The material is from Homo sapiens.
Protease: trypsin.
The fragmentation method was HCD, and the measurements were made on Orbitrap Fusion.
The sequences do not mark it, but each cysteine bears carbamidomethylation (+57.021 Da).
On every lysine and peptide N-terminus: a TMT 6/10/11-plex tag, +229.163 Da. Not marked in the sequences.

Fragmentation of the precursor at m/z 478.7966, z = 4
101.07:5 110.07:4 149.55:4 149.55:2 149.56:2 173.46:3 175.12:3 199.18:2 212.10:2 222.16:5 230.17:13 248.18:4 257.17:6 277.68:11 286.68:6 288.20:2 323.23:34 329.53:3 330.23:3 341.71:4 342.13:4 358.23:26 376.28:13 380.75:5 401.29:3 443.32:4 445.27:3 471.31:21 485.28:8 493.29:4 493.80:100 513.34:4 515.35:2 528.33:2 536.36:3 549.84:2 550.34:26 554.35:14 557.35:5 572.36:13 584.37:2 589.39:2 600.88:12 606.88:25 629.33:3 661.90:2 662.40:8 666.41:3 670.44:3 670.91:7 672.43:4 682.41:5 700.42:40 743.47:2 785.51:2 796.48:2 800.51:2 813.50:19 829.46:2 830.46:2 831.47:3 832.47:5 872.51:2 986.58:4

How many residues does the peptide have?
Number of residues: 12.

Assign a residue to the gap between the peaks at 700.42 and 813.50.
The gap is 113.08, which matches leucine or isoleucine (L/I), residue mass 113.08.

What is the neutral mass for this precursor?
Neutral mass = 4 × (m/z − 1.00728) = 1911.157 Da.

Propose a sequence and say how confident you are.
QITQLLPEDLRK [99%]

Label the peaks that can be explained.
Q immonium 101.07, intact tag 230.17, y3²⁺ 323.23, y6³⁺ 329.53, a1 330.23, PED internal 342.13, b1 358.23, y1 376.28, y4²⁺ 380.75, a2 443.32, y5²⁺ 445.27, b2 471.31, y6-NH3²⁺ 485.28, y6²⁺ 493.80, y2-NH3 515.35, y7²⁺ 550.34, b3-H2O 554.35, b3 572.36, y8²⁺ 606.88, y9-H2O²⁺ 661.90, y9-NH3²⁺ 662.40, y9²⁺ 670.91, a4 672.43, b4-H2O 682.41, b4 700.42, y4-NH3 743.47, a5 785.51, b5-NH3 796.48, b5 813.50, y5-NH3 872.51, y6 986.58

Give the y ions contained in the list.
y1, y3, y4, y5, y6, y7, y8 and y9.